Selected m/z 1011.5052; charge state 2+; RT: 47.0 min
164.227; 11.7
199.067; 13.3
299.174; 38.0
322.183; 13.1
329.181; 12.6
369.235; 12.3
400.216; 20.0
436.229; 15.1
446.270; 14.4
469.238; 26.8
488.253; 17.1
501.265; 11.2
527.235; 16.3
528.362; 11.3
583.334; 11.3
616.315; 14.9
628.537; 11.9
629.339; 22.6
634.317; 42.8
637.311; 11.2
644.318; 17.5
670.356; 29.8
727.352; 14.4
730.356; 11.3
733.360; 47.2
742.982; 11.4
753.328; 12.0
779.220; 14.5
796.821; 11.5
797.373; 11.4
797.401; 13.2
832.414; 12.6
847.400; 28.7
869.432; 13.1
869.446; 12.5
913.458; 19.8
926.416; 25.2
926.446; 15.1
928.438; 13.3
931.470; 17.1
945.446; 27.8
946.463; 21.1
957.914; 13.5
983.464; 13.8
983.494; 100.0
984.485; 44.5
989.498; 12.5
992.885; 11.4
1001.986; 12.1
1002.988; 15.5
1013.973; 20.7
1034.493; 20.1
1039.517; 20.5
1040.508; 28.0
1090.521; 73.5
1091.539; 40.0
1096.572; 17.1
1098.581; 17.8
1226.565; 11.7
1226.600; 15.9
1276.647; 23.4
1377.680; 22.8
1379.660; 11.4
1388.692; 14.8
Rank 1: (+57.02)-IQTSFYELPTDSHASLR
How sure: 90%
Theoretical neutral mass: 2020.9854 Da
Error: +5.2 ppm
Protein match: Transportin-3 (TNPO3, Q9Y5L0)
Position in protein: 71-87
Species: Homo sapiens
Neutral mass: 2020.996 Da
Order not fixed by the main ion series: S4-F5, P9-D11, A14-R17
What each peak is: 299.174 b2, 400.216 b3, 446.270 y4, 469.238 b4-H2O, 583.334 y5, 616.315 b5-H2O, 634.317 b5, 670.356 y6, 797.373 b6, 926.416 b7, 926.446 y16++, 983.494 y9, 1002.988 prec-NH3++, 1039.517 b8, 1096.572 y10, 1388.692 y12

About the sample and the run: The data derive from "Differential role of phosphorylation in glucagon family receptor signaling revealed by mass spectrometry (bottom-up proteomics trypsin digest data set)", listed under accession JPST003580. Derived from Homo sapiens. The sample: strain: FreeStyle 293-F; material: cells; treatment: vehicle (DMSO); time: 10 min. Digestion of the proteins employed trypsin.